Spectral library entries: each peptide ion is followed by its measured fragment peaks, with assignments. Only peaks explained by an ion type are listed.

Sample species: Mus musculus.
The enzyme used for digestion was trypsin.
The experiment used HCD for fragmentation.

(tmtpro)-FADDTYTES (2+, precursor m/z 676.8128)
[136.076, 999] immonium Y
[203.102, 130] internal TE-CO
[217.082, 309] y2-H2O
[231.097, 201] internal TE
[235.092, 44] y2
[237.123, 58] internal TY-CO
[247.108, 118] internal TY-H2O
[265.118, 41] internal TY
[318.129, 178] y3-H2O
[452.283, 138] b1
[523.320, 106] b2
[638.347, 163] b3
[753.374, 415] b4
[826.427, 40] a5
[836.411, 190] b5-H2O
[854.421, 502] b5
[989.490, 49] a6
[1017.485, 101] b6
Estimated probability: 0.99

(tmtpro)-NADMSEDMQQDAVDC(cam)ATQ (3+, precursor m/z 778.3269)
[147.076, 691] y1
[199.071, 70] internal SE-H2O
[217.082, 83] internal SE
[219.080, 101] internal MS
[230.113, 84] y2-H2O
[231.097, 81] y2-NH3
[244.093, 83] internal QD
[248.124, 476] y2
[260.106, 79] internal MQ
[276.065, 117] internal DC(cam)
[301.151, 98] y3-H2O
[315.130, 99] internal QDA
[332.109, 197] internal SED
[347.102, 76] internal DC(cam)A
[372.151, 82] internal QQD
[375.133, 77] internal DMQ
[419.257, 137] b1
[448.150, 99] internal DC(cam)AT
[490.295, 119] b2
[576.208, 90] y5-H2O
[605.321, 726] b3
[736.362, 664] b4
[805.383, 124] b5-H2O
[823.394, 301] b5
[952.436, 332] b6
[1049.453, 63] b7-H2O
[1067.463, 999] b7
[1198.504, 396] b8
[1326.564, 227] b9
Estimated probability: 0.99

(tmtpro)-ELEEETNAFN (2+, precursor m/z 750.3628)
[120.081, 912] immonium F
[158.092, 57] internal NA-CO
[186.087, 62] internal NA
[216.098, 208] internal TN
[241.082, 122] internal EE-H2O
[259.092, 151] internal EE
[263.103, 185] y2-NH3
[280.129, 357] y2
[287.135, 105] internal TNA
[434.257, 271] b1
[547.341, 393] b2
[676.383, 999] b3
[777.431, 70] a4
[787.415, 69] b4-H2O
[805.426, 993] b4
[906.474, 91] a5
[916.458, 88] b5-H2O
[934.468, 931] b5
[1017.506, 296] b6-H2O
[1035.516, 343] b6
[1121.564, 71] a7
[1131.548, 100] b7-H2O
[1149.559, 442] b7
[1192.601, 71] a8
[1220.597, 550] b8
Estimated probability: 0.99

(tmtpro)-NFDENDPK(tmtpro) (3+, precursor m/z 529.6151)
[120.081, 228] immonium F
[230.077, 90] internal ND
[245.077, 81] internal DE
[274.690, 552] y2++
[305.213, 116] tag ion
[419.258, 385] b1
[451.320, 999] y1
[548.373, 954] y2
[566.326, 288] b2
[681.352, 500] b3
[810.395, 292] b4
[1039.465, 288] b6
Estimated probability: 0.99

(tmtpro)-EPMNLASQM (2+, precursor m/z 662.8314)
[150.058, 40] y1
[159.076, 28] internal AS
[198.087, 20] internal SQ-H2O
[200.139, 29] internal NL-CO
[216.098, 229] internal SQ
[228.134, 24] internal NL
[260.106, 187] y2-H2O
[261.090, 155] y2-NH3
[278.117, 61] y2
[343.144, 100] internal PMN
[348.122, 79] y3-NH3
[365.149, 48] y3
[406.262, 35] a1
[434.257, 507] b1
[531.310, 89] b2
[634.356, 29] a3
[644.340, 22] b3-H2O
[748.398, 47] a4
[776.391, 999] b4
[861.483, 71] a5
[889.477, 315] b5
[932.520, 31] a6
[943.488, 19] b6-NH3
[960.514, 300] b6
[1019.551, 20] a7
[1029.536, 67] b7-H2O
[1047.546, 98] b7
Estimated probability: 0.99

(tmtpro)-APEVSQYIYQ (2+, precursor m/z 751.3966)
[136.076, 999] immonium Y
[147.076, 656] y1
[198.087, 45] internal SQ-H2O
[216.098, 267] internal SQ
[227.103, 38] internal PE
[249.160, 130] internal YI-CO
[277.155, 64] internal YI
[292.129, 47] y2-H2O
[293.113, 117] y2-NH3
[310.139, 653] y2
[348.256, 60] a1
[376.251, 545] b1
[379.161, 47] internal SQY
[574.352, 37] a3
[602.346, 908] b3
[673.420, 60] a4
[701.415, 707] b4
[704.325, 56] internal PEVSQY
[770.436, 194] b5-H2O
[788.446, 253] b5
[888.510, 78] a6
[898.495, 175] b6-H2O
[916.505, 868] b6
[1051.573, 141] a7
[1079.568, 726] b7
[1164.658, 57] a8
[1192.652, 350] b8
Estimated probability: 0.99